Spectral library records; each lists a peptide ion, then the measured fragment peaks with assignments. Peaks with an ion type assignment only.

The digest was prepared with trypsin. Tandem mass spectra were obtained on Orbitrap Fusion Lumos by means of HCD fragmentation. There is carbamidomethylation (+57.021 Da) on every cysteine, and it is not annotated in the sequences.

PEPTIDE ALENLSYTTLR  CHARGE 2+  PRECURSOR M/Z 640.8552
136.077 / 33 [immonium Y]
157.135 / 85 [a2]
175.121 / 13 [y1]
185.130 / 42 [b2]
187.146 / 11 [internal TL-28]
215.141 / 13 [internal TL]
226.085 / 8 [internal EN-18]
243.135 / 9 [internal LE]
244.095 / 10 [internal EN]
288.206 / 6 [y2]
357.181 / 8 [internal LEN]
389.256 / 7 [y3]
428.216 / 6 [b4]
490.307 / 17 [y4]
653.368 / 34 [y5]
740.401 / 100 [y6]
853.487 / 36 [y7]
950.507 / 6 [y8-17]
967.530 / 52 [y8]
1078.560 / 8 [y9-18]
1079.549 / 11 [y9-17]
1096.574 / 46 [y9]
Estimated confidence: 0.90

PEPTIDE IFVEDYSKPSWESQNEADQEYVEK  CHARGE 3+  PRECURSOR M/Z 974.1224
120.082 / 44 [immonium F]
129.103 / 36 [y1-18]
130.066 / 5 [y2-17^2]
130.086 / 7 [y1-17]
136.076 / 17 [immonium Y]
147.114 / 12 [y1]
159.092 / 11 [immonium W]
201.125 / 6 [internal VE-28]
216.099 / 8 [internal SQ]
216.136 / 24 [internal SK]
219.150 / 16 [internal FV-28]
229.120 / 19 [internal VE]
233.167 / 100 [a2]
244.095 / 13 [internal NE]
245.079 / 8 [internal ED]
247.146 / 9 [internal FV]
258.147 / 21 [y2-18]
261.133 / 8 [y4-17^2]
261.162 / 96 [b2]
276.157 / 23 [y2]
279.099 / 7 [internal DY]
344.147 / 20 [internal VED]
360.233 / 10 [b3]
371.175 / 13 [internal PSW]
375.226 / 22 [y3]
376.191 / 7 [internal FVE]
379.204 / 7 [internal YSK]
408.147 / 9 [internal EDY]
500.217 / 10 [internal PSWE]
538.292 / 27 [y4]
587.250 / 7 [internal PSWES]
667.334 / 12 [y5]
778.365 / 12 [y6-17]
795.391 / 14 [y6]
910.439 / 21 [y7]
969.920 / 8 [y16^2]
981.467 / 33 [y8]
1033.979 / 9 [y17^2]
1092.500 / 8 [y9-18]
1110.510 / 13 [y9]
1224.549 / 19 [y10]
Estimated confidence: 0.99

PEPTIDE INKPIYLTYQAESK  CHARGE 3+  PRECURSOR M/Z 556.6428
129.103 / 42 [y1-18]
136.077 / 100 [immonium Y]
147.114 / 17 [y1]
234.147 / 41 [y2]
345.180 / 17 [y3-18]
363.189 / 15 [y3]
374.209 / 23 [internal PIY]
434.229 / 37 [y4]
502.305 / 26 [internal KPIY]
544.274 / 11 [y5-18]
545.265 / 30 [y5-17]
562.289 / 31 [y5]
725.354 / 49 [y6]
729.437 / 22 [b6]
826.401 / 44 [y7]
939.490 / 13 [y8]
Estimated confidence: 0.99

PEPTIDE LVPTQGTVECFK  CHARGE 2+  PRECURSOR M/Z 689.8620
101.072 / 4 [immonium Q]
120.082 / 4 [immonium F]
129.103 / 6 [y1-18]
130.087 / 3 [y1-17]
147.114 / 8 [y1]
171.114 / 29 [internal PT-28]
173.130 / 3 [internal TV-28]
181.098 / 9 [internal PT-18]
185.166 / 43 [a2]
199.110 / 28 [internal PT]
201.126 / 6 [internal TV]
213.162 / 12 [b2]
230.115 / 7 [internal TQ]
287.138 / 3 [internal TQG]
294.184 / 10 [y2]
309.158 / 22 [internal PTQ-18]
327.168 / 11 [internal PTQ]
384.192 / 3 [internal PTQG]
454.215 / 27 [y3]
475.729 / 14 [y8-18^2]
484.736 / 4 [y8^2]
526.253 / 4 [y9-18^2]
535.257 / 6 [y9^2]
565.248 / 8 [y4-18]
574.782 / 11 [y10-18^2]
575.273 / 5 [y10-17^2]
583.260 / 32 [y4]
583.784 / 68 [y10^2]
633.324 / 3 [y11^2]
682.328 / 20 [y5]
783.377 / 17 [y6]
840.400 / 100 [y7]
950.443 / 14 [y8-18]
951.433 / 48 [y8-17]
968.459 / 47 [y8]
1051.504 / 8 [y9-18]
1052.479 / 3 [y9-17]
1069.508 / 62 [y9]
1148.548 / 7 [y10-18]
1166.563 / 55 [y10]
Estimated confidence: 0.99

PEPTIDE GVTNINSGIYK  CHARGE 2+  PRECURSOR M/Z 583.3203
129.103 / 100 [a2]
130.087 / 10 [y1-17]
136.077 / 19 [immonium Y]
147.114 / 26 [y1]
157.099 / 39 [b2]
198.088 / 10 [internal TN-18]
200.141 / 10 [internal NI-28]
202.083 / 7 [internal NS]
216.100 / 46 [internal TN]
228.136 / 8 [internal NI]
240.135 / 8 [b3-18]
258.148 / 21 [b3]
259.105 / 15 [internal NSG]
284.163 / 7 [y5^2]
292.167 / 8 [y2-18]
310.179 / 61 [y2]
344.193 / 7 [a4]
354.180 / 8 [b4-18]
355.163 / 11 [b4-17]
372.192 / 23 [b4]
423.265 / 7 [y3]
480.285 / 19 [y4]
485.273 / 8 [b5]
567.320 / 42 [y5]
664.339 / 13 [y6-17]
681.362 / 99 [y6]
794.449 / 67 [y7]
891.459 / 13 [y8-17]
908.490 / 52 [y8]
992.510 / 12 [y9-17]
1009.543 / 60 [y9]
Estimated confidence: 0.99